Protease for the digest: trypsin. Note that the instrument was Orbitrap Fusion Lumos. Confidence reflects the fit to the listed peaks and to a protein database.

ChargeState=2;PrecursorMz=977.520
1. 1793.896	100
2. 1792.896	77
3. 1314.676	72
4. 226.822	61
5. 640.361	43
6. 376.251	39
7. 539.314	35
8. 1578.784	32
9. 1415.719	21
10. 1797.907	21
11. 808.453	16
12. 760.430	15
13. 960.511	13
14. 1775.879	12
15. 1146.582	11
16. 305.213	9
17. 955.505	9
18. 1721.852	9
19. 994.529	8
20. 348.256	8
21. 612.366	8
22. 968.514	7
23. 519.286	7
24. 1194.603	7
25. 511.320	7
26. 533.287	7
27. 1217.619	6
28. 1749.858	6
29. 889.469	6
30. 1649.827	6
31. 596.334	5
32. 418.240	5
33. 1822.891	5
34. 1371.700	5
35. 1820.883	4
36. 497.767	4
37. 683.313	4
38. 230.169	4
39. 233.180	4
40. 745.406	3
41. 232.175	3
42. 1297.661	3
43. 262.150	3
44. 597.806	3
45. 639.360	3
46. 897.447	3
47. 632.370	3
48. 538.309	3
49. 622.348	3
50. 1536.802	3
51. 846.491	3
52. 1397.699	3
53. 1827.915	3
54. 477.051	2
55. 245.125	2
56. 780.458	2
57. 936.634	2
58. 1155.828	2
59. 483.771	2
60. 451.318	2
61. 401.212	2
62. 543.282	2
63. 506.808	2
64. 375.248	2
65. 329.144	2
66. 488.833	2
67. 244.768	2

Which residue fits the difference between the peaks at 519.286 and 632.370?
The gap comes to 113.084. The residue that fits is leucine or isoleucine (L/I), residue mass 113.084.

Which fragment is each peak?
262.150	y2
418.240	y4
519.286	y5
632.370	y6
760.430	y7
889.469	y8
960.511	y9
1146.582	y10
1217.619	y11
1314.676	y12
1415.719	y13
1578.784	y14
376.251	b1
539.314	b2
640.361	b3
808.453	b5
994.529	b6
1194.603	b8
1536.802	b11
245.125	y2-NH3
401.212	y4-NH3
1297.661	y12-NH3
1397.699	y13-H2O
622.348	b3-H2O
348.256	a1
511.320	a2
612.366	a3
780.458	a5
968.514	precursor-H2O++
329.144	int AEQ
683.313	int PAWAEQ
305.213	cleaved tag

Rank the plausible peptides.
[TMTpro]-AYTPAWAEQITGVSR (firm, 99%)

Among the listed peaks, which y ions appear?
y2, y4, y5, y6, y7, y8, y9, y10, y11, y12, y13 and y14.

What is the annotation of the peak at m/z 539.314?
Ion: b2. m/z: 539.314. Corresponds to the first 2 residues (AY), charge 1+.

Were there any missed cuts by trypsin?
No.

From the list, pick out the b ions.
b1, b2, b3, b5, b6, b8 and b11.